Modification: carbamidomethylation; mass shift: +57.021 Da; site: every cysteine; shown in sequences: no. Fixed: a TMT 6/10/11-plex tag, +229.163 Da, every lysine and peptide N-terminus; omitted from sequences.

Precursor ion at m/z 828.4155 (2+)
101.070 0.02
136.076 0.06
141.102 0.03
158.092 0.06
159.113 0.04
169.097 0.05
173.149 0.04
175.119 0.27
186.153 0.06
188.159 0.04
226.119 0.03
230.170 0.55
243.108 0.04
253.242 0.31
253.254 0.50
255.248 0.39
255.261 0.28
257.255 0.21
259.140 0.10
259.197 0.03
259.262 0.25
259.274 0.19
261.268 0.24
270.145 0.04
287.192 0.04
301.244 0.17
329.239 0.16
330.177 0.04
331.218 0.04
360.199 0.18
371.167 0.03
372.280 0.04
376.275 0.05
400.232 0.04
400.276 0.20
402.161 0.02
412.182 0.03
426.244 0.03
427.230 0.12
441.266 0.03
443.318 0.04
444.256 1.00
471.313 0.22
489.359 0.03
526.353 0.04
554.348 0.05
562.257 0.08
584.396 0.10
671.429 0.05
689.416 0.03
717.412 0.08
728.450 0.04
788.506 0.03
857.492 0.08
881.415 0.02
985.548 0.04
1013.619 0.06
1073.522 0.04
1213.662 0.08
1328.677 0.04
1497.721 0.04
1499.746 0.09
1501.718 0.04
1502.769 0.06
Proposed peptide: GPGLYYVDSDGQR (0.90)
Mods: only the fixed ones
Elemental formula: C70[13C]4H111N18[15N]O24
Calculated monoisotopic mass: 1654.8154 Da
Bond coverage: 7 of 12
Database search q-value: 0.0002
Protein match: Proteasome subunit beta (MGAL_10B088456, A0A8B6FB32)
Location: 176-188
Precursor neutral mass: 1654.816 Da
Residues the ladder does not order: P2-G3, Y6-D8, S9-D10, G11-Q12
Assigned peaks:
* 101.070 = Imm-Q
* 136.076 = Imm-Y
* 158.092 = y1-NH3
* 175.119 = y1
* 230.170 = whole tag
* 259.197 = a1
* 287.192 = b1
* 360.199 = y3
* 441.266 = b3
* 526.353 = a4
* 554.348 = b4
* 562.257 = y5
* 689.416 = a5
* 717.412 = b5
Probably mixed in: VAAISGEQIDPATR (2+), giving b2 400.276, y4 444.256, b3 471.313, b4 584.396, b5 671.429, b6 728.450, b7 857.492, b8 985.548, y10 1073.522, b10 1213.662, y13 1328.677

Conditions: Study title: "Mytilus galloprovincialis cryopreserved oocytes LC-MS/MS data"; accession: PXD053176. The sample comes from Mytilus galloprovincialis. Sample conditions: material: oocytes; multiplexed conditions: seawater control, DMSO 1.5 M, ethylene glycol 1.5 M, each cryoprotectant with flash freezing or monitored slow freezing; fraction: 3. Protease: trypsin. Acquisition instrument: LTQ Orbitrap Elite.